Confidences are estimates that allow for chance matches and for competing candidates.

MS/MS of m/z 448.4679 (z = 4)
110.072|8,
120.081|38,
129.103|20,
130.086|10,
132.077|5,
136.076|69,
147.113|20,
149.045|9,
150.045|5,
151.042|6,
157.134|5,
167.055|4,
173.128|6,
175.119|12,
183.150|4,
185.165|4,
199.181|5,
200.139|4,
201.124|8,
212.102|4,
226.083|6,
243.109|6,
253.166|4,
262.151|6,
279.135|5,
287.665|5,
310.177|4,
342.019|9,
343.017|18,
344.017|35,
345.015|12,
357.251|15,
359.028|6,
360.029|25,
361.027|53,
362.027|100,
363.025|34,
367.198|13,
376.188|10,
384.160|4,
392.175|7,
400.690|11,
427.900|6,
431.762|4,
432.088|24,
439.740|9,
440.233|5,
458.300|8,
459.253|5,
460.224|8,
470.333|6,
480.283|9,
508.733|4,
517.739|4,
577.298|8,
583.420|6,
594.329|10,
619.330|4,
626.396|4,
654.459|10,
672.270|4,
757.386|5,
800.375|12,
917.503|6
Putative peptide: KAYHAGGDFSYNLGYK
Assignment confidence: near certain
Alternative assignments: n/a
Formula: C83H115N21O24 | Matched intensity: 32% | Cleavages seen: 8 of 15 | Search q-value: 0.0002 | Protein: Outer membrane protein OmpV (ompV, P06111) | Protein positions: 196-211 | Order not shown by the fragments: K1-A2, Y3-D8, F9-S10
Explained peaks:
imm H: 110.07
imm F: 120.08
y1-H2O: 129.10
y1-NH3: 130.09
imm Y: 136.08
y1: 147.11
b2: 200.14
y2: 310.18
y3: 367.20
b8-NH3^2: 392.18
b8^2: 400.69
y4: 480.28
b10-H2O^2: 508.73
b10^2: 517.74
y5-NH3: 577.30
y5: 594.33
y6: 757.39
b8: 800.38
Likely also present: NQAILPLK, 2+, precursor 448.78. Ions: b2 243.11, y3 357.25, y4 470.33, y5 583.42, y6 654.46

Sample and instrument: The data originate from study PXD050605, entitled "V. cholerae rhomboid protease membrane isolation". Sample: Vibrio cholerae O1 biovar El Tor str. N16961. Recorded for this sample: strain: N16961; material: membrane fraction; fraction: gel band 10. Protein cleavage by trypsin. The experiment used Orbitrap Fusion Lumos as its mass spectrometer.